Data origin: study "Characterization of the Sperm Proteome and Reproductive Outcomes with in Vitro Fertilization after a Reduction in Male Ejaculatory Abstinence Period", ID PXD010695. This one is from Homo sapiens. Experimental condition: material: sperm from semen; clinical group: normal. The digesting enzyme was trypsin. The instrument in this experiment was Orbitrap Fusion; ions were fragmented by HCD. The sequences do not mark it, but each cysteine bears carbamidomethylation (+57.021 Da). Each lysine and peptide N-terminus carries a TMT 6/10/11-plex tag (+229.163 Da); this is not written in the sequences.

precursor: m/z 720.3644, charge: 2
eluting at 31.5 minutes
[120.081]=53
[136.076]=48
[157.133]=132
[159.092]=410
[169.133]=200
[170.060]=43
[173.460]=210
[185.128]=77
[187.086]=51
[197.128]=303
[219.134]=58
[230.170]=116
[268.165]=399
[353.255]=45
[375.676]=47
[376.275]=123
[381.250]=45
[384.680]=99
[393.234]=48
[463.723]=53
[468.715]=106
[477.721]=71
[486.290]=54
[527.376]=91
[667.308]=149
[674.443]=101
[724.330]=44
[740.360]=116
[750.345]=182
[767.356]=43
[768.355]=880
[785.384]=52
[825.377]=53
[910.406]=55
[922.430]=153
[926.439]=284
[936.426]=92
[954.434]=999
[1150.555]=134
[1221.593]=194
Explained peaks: y2 219.134, y5 486.290, b1 393.234, b3 667.308, b4 768.355, b5 954.434, b7 1150.555, b8 1221.593, b4-18 750.345, b5-18 936.426, a4 740.360, a5 926.439, internal-AI-28 157.133, internal-PV-28 169.133, internal-AI 185.128, internal-PV 197.128, internal-PVA 268.165, internal-PVAI 381.250, imm Y 136.076, imm W 159.092, tag ion 230.170
Likeliest peptide: YCNTWPVAIS [near certain, 99%]
Calculated monoisotopic mass: 1438.7118 Da
Matched intensity: 77%
Backbone bonds with an ion: 6 of 9
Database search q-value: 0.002
Protein: Sorbitol dehydrogenase (SORD, Q00796)
Organism: Homo sapiens
Peptide ends: one end was not made by the enzyme